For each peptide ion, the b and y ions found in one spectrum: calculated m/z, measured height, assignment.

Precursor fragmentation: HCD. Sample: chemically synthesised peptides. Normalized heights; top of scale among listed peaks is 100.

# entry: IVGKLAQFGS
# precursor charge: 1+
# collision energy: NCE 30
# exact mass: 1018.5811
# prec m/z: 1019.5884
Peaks
213.160 / 22 "b2"
270.181 / 8 "b3"
310.140 / 7 "y3"
398.276 / 47 "b4"
511.360 / 100 "b5"
582.397 / 85 "b6"
710.456 / 70 "b7"
750.414 / 13 "y7"
807.436 / 57 "y8"
857.524 / 61 "b8"
906.504 / 7 "y9"
914.546 / 15 "b9"
//

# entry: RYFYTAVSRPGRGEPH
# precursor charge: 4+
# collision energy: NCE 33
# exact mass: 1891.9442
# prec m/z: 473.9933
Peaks
156.077 / 100 "y1"
253.130 / 42 "y2"
320.172 / 20 "b2"
364.528 / 2 "y10+++"
366.179 / 3 "b5++"
375.188 / 5 "y7++"
388.207 / 5 "y11+++"
421.890 / 7 "y12+++"
467.240 / 75 "b3"
485.593 / 5 "b12+++"
496.755 / 14 "y9++"
504.600 / 5 "b13+++"
546.289 / 34 "y10++"
547.615 / 61 "b14+++"
572.799 / 7 "b9++"
579.966 / 51 "b15+++"
581.807 / 53 "y11++"
630.303 / 34 "b4"
632.331 / 49 "y12++"
713.863 / 10 "y13++"
731.351 / 10 "b5"
749.369 / 8 "y7"
787.397 / 5 "y14++"
802.388 / 8 "b6"
//

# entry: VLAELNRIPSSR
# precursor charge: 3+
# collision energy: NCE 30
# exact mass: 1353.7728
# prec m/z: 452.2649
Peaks
175.119 / 2 "y1"
213.160 / 6 "b2"
415.236 / 1 "y7++"
446.236 / 6 "y4"
471.778 / 8 "y8++"
536.299 / 10 "y9++"
559.320 / 2 "y5"
571.817 / 100 "y10++"
628.359 / 32 "y11++"
//

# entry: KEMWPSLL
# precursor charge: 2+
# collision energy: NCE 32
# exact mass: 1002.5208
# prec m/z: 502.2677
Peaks
132.102 / 100 "y1"
245.186 / 42 "y2"
258.145 / 21 "b2"
380.178 / 6 "b6++"
389.185 / 19 "b3"
429.271 / 34 "y4"
575.265 / 68 "b4"
615.350 / 7 "y5"
759.349 / 46 "b6"
872.433 / 37 "b7"
//

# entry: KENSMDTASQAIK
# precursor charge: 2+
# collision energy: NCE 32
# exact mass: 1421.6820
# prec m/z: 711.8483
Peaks
147.113 / 100 "y1"
258.145 / 23 "b2"
260.197 / 60 "y2"
331.234 / 40 "y3"
372.188 / 17 "b3"
403.671 / 8 "b7++"
439.190 / 12 "b8++"
459.220 / 19 "b4"
459.293 / 19 "y4"
482.706 / 17 "b9++"
546.325 / 38 "y5"
546.735 / 17 "b10++"
582.253 / 33 "b11++"
590.260 / 19 "b5"
617.362 / 23 "y6"
705.287 / 52 "b6"
718.409 / 65 "y7"
806.335 / 19 "b7"
833.436 / 75 "y8"
877.372 / 40 "b8"
964.477 / 44 "y9"
1051.509 / 52 "y10"
1092.463 / 23 "b10"
1163.500 / 75 "b11"
1165.552 / 94 "y11"
1276.584 / 40 "b12"
1294.594 / 71 "y12"
//

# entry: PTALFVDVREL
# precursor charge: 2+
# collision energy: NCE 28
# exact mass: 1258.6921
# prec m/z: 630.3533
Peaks
132.102 / 6 "y1"
199.108 / 33 "b2"
270.145 / 49 "b3"
383.229 / 39 "b4"
417.246 / 8 "y3"
500.285 / 4 "b9++"
516.314 / 53 "y4"
530.297 / 22 "b5"
531.303 / 2 "y9++"
564.806 / 10 "b10++"
629.366 / 8 "b6"
631.341 / 33 "y5"
730.409 / 55 "y6"
744.393 / 10 "b7"
877.478 / 100 "y7"
990.562 / 39 "y8"
999.562 / 2 "b9"
1061.599 / 63 "y9"
1128.605 / 4 "b10"
1162.647 / 31 "y10"
//

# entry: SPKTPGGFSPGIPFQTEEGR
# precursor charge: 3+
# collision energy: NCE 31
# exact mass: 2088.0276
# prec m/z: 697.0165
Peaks
157.097 / 3 "b3++"
175.119 / 3 "y1"
185.092 / 4 "b2"
232.140 / 9 "y2"
313.187 / 4 "b3"
361.183 / 6 "y3"
386.703 / 4 "b8++"
414.235 / 10 "b4"
430.219 / 7 "b9++"
433.704 / 2 "y7++"
478.745 / 2 "b10++"
482.230 / 68 "y8++"
490.226 / 6 "y4"
507.256 / 11 "b11++"
538.772 / 2 "y9++"
563.798 / 6 "b12++"
568.309 / 2 "b6"
591.273 / 17 "y5"
615.809 / 7 "y11++"
625.330 / 4 "b7"
719.332 / 20 "y6"
772.399 / 9 "b8"
859.431 / 16 "b9"
866.400 / 14 "y7"
963.453 / 100 "y8"
1013.505 / 14 "b11"
1126.589 / 10 "b12"
1133.559 / 3 "y10"
1230.611 / 5 "y11"
//

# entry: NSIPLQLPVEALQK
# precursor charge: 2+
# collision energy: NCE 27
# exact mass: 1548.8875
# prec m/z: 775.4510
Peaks
147.113 / 2 "y1"
202.082 / 17 "b2"
275.171 / 2 "y2"
315.166 / 35 "b3"
388.255 / 2 "y3"
459.293 / 3 "y4"
588.335 / 2 "y5"
618.372 / 75 "y11++"
653.362 / 1 "b6"
674.914 / 13 "y12++"
766.446 / 3 "b7"
784.456 / 39 "y7"
897.540 / 15 "y8"
1025.599 / 12 "y9"
1138.683 / 4 "y10"
1235.736 / 100 "y11"
//

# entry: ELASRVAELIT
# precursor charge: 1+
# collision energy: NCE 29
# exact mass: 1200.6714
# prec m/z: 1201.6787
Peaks
243.134 / 4 "b2"
314.171 / 5 "b3"
557.304 / 21 "b5"
656.373 / 8 "b6"
727.410 / 10 "b7"
801.483 / 4 "y7"
856.452 / 61 "b8"
888.515 / 3 "y8"
959.552 / 5 "y9"
969.536 / 23 "b9"
1072.636 / 44 "y10"
1082.620 / 100 "b10"
//

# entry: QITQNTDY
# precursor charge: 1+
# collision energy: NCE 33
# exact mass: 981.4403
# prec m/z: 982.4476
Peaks
182.081 / 14 "y1"
242.150 / 100 "b2"
297.108 / 29 "y2"
343.198 / 77 "b3"
398.156 / 14 "y3"
471.256 / 24 "b4"
512.199 / 29 "y4"
585.299 / 21 "b5"
640.257 / 13 "y5"
686.347 / 9 "b6"
741.305 / 19 "y6"
801.374 / 14 "b7"
//

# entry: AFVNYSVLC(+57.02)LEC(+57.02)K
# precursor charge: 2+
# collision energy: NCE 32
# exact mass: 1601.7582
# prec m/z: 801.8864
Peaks
147.113 / 7 "y1"
219.113 / 100 "b2"
307.143 / 46 "y2"
318.181 / 16 "b3"
432.224 / 10 "b4"
436.186 / 20 "y3"
549.270 / 30 "y4"
595.287 / 10 "b5"
682.320 / 1 "b6"
709.301 / 53 "y5"
822.385 / 68 "y6"
921.453 / 32 "y7"
1008.485 / 84 "y8"
1171.549 / 42 "y9"
1285.592 / 49 "y10"
1384.660 / 16 "y11"
//

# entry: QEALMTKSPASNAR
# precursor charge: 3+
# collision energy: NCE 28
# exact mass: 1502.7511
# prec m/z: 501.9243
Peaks
175.119 / 3 "y1"
258.108 / 8 "b2"
308.164 / 53 "y6++"
329.146 / 3 "b3"
351.680 / 19 "y7++"
415.728 / 14 "y8++"
447.231 / 34 "y4"
466.251 / 38 "y9++"
518.268 / 26 "y5"
531.772 / 69 "y10++"
588.314 / 21 "y11++"
615.321 / 100 "y6"
623.832 / 38 "y12++"
688.354 / 18 "y13++"
702.353 / 62 "y7"
830.448 / 7 "y8"
889.445 / 2 "b8"
931.496 / 9 "y9"
//